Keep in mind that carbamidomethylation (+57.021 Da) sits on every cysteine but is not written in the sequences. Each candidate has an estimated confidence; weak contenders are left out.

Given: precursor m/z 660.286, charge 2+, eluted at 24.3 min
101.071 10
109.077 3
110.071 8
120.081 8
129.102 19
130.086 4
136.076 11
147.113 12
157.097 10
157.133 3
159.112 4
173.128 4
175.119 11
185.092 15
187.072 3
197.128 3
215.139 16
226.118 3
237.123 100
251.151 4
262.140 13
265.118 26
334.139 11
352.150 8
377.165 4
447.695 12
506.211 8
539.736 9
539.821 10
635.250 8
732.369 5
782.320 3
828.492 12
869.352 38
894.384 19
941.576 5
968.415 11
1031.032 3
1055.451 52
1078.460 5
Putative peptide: TYSVSFEEDDK, probability 99%
Modifications: none; Formula: C57H82N12O24; Monoisotopic mass: 1318.5565 Da; Cleavages seen: 9 of 10
What each peak is: {"imm F": 120.081, "y1-H2O": 129.102, "y1-NH3": 130.086, "imm Y": 136.076, "y1": 147.113, "a2": 237.123, "y2": 262.140, "b2": 265.118, "b3-H2O": 334.139, "b3": 352.150, "y3": 377.165, "y4": 506.211, "y5": 635.250, "y6": 782.320, "y7": 869.352, "y8": 968.415, "y9": 1055.451}

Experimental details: Species sampled: Homo sapiens. Recorded for this sample: run type: fraction series; strain: Hep3B; material: cells; health: hepatocellular carcinoma; method: Q Exactive, data-dependent LC-MS/MS; fraction: fraction 16. Method used for fragmentation: HCD.